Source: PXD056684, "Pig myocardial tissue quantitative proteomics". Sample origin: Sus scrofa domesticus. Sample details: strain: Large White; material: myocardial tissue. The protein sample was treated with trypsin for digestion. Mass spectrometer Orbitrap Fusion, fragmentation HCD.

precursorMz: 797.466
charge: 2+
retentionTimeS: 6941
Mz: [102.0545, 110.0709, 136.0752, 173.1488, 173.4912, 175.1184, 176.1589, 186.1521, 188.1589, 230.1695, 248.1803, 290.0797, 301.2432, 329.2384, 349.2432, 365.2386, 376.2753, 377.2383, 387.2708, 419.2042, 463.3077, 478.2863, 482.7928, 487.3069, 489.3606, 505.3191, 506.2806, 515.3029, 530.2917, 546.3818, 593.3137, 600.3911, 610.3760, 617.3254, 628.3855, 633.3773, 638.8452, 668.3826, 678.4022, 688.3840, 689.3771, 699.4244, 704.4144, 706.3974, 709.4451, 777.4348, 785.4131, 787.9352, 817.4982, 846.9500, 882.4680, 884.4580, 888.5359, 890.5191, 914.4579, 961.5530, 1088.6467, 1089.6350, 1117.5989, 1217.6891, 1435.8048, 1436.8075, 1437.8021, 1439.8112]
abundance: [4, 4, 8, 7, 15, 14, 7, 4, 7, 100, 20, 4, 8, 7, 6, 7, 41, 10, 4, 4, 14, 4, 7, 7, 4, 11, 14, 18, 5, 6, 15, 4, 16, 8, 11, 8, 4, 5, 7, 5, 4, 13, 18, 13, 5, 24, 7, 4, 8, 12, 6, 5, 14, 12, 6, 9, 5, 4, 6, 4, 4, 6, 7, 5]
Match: (tmt)-FESIAIAQEK(tmt)
Reliability: 0.99
Elemental formula: C67[13C]8H122N14[15N]2O21; Calculated monoisotopic mass: 1592.9180 Da; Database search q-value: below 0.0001; Order not shown by the fragments: none
Fragment assignments: y1 = 376.2753; y2 = 505.3191; y3 = 633.3773; y4 = 704.4144; y5 = 817.4982; y6 = 888.5359; y8 = 1088.6467; y9 = 1217.6891; b1 = 377.2383; b2 = 506.2806; b3 = 593.3137; b4 = 706.3974; b5 = 777.4348; b6 = 890.5191; b7 = 961.5530; y2-H2O = 487.3069; b4-H2O = 688.3840; a1 = 349.2432; a2 = 478.2863; a4 = 678.4022; immonium E = 102.0545; intact tag = 230.1695